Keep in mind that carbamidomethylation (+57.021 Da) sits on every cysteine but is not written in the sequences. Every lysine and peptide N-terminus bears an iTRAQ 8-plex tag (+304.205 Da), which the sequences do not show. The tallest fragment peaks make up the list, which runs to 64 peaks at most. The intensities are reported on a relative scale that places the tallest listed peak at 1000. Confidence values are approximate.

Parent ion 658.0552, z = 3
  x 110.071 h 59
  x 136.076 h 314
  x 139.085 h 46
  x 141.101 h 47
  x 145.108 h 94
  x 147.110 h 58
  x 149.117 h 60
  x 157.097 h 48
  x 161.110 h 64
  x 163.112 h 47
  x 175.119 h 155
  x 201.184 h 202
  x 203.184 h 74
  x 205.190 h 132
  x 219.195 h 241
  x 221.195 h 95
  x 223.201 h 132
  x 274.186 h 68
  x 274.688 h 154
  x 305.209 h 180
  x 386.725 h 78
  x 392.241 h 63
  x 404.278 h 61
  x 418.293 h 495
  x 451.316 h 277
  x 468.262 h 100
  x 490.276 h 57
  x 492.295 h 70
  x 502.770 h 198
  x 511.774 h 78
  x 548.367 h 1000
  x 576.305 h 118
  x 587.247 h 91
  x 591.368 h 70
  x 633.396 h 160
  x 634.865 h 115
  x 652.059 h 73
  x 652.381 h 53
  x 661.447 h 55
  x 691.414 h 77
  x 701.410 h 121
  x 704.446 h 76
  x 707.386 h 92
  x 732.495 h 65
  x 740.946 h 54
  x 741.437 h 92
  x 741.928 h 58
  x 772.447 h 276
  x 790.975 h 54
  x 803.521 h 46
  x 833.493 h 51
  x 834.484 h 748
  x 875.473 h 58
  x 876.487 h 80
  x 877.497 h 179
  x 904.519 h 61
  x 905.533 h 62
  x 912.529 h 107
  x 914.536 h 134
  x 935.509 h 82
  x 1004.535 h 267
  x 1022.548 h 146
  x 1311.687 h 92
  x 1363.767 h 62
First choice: IPGEAYSFAAIPK [0.99]
Formula: C79[13C]14H146N20[15N]2O24 | Theoretical neutral mass: 1971.1291 Da | Precursor mass error: +7.4 ppm | Cleavages seen: 10 of 12 | Residues the ladder does not order: P2-E4
Marked peaks: 136.076 Y immonium; 274.688 y(2)^2; 305.209 whole tag; 418.293 b(1); 451.316 y(1); 548.367 y(2); 652.381 p-NH3^3; 661.447 y(3); 701.410 b(4); 732.495 y(4); 772.447 b(5); 803.521 y(5); 935.509 b(6); 1004.535 b(7)-H2O; 1022.548 b(7); 1311.687 b(10)

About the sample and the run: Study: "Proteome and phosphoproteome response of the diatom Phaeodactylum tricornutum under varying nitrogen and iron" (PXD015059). Origin (species): Phaeodactylum tricornutum. Experimental condition: material: cells. The protease here was trypsin. Measurements were performed with LTQ Orbitrap Velos as the instrument.